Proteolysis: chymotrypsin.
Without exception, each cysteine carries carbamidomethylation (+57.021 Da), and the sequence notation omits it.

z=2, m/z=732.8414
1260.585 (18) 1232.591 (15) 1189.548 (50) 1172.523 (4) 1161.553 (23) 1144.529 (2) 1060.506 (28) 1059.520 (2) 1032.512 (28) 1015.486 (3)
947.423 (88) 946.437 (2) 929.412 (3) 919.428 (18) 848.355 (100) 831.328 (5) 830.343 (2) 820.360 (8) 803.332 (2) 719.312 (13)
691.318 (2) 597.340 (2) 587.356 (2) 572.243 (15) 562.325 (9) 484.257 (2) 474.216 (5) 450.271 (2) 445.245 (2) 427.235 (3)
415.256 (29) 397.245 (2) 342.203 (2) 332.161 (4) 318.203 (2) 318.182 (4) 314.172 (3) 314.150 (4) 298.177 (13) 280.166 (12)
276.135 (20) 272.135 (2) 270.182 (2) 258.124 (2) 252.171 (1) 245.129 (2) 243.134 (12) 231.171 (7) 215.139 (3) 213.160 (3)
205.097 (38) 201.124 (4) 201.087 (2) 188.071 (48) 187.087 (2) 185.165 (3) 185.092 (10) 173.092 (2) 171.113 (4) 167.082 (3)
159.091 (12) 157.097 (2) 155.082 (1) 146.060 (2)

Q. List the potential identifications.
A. RDNGEFEVIEAW
Assignment confidence: 0.99
Alternative assignments: none

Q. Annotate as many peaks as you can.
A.
848.355	b7
947.423	b8
1189.548	b10
205.097	y1
1032.512	a9
1060.506	b9
1161.553	a10
276.135	y2
1260.585	b11
919.428	a8
1232.591	a11
572.243	b5
719.312	b6
159.091	immonium W
243.134	IE internal
820.360	a7
474.216	b8^2+
831.328	b7-NH3
1172.523	b10-NH3
929.412	b8-H2O
185.165	VI-CO internal
314.172	IEA internal
215.139	IE-CO internal
213.160	VI internal
272.135	b2
173.092	EA-CO internal
691.318	a6
830.343	b7-H2O
342.203	EVI internal
201.087	EA internal
187.087	y1-H2O
258.124	y2-H2O

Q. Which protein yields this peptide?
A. Glutamate dehydrogenase (gdh-1, Q23621), residues 102 to 113.

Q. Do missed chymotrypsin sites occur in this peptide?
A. The missed-cleavage count is 1, with no cut after F6.

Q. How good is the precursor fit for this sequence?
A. The theoretical m/z is 732.8413, which gives an error of +0.1 ppm.